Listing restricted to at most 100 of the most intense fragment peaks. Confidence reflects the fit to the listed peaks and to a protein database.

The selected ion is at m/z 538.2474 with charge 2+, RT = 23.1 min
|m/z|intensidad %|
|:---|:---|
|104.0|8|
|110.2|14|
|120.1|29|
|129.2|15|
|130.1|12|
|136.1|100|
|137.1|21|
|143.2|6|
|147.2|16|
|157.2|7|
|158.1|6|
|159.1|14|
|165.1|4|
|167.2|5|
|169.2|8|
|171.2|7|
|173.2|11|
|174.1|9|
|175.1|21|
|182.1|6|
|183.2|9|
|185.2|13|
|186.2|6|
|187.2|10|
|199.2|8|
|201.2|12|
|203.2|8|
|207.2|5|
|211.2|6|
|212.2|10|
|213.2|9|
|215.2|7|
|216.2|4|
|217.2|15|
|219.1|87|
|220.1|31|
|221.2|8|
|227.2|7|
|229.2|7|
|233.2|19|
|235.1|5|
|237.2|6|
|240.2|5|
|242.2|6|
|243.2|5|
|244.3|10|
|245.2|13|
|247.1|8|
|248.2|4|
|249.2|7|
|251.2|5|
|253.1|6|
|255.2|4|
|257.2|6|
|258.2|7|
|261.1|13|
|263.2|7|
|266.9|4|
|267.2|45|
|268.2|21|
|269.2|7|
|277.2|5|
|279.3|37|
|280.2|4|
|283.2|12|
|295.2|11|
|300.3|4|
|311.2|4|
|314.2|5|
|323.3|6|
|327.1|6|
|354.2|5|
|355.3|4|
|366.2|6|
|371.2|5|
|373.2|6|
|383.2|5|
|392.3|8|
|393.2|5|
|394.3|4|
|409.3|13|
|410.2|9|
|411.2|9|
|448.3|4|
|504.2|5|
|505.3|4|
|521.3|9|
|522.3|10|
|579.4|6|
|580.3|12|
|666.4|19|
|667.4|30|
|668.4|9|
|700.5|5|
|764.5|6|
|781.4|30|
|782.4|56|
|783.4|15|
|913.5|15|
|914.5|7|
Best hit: YMDSGIFSR 99%
Formula: C47H70N12O15S
Mass error: -0.2 ppm
Precursor neutral mass: 1074.480 Da
Residues the ladder does not order: Y1-M2, F7-S8
Fragment matches: 104.0 imm(M); 120.1 imm(F); 157.2 y1-H2O+; 175.1 y1+; 245.2 y2-NH3+; 267.2 a2+; 277.2 b2-H2O+; 295.2 b2+; 409.3 y3+; 410.2 b3+; 522.3 y4+; 579.4 y5+; 666.4 y6+; 667.4 b6+; 668.4 b6+ isotope; 781.4 y7+

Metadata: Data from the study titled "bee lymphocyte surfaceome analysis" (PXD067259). Sample species: Apis mellifera. Sample details: material: hemocytes; extract: cell-surface tryptic shaving peptides. Digested with trypsin. Note that the data were acquired on Orbitrap Exploris 240 with HCD fragmentation. The fragment scans are low resolution (about ±0.5 m/z).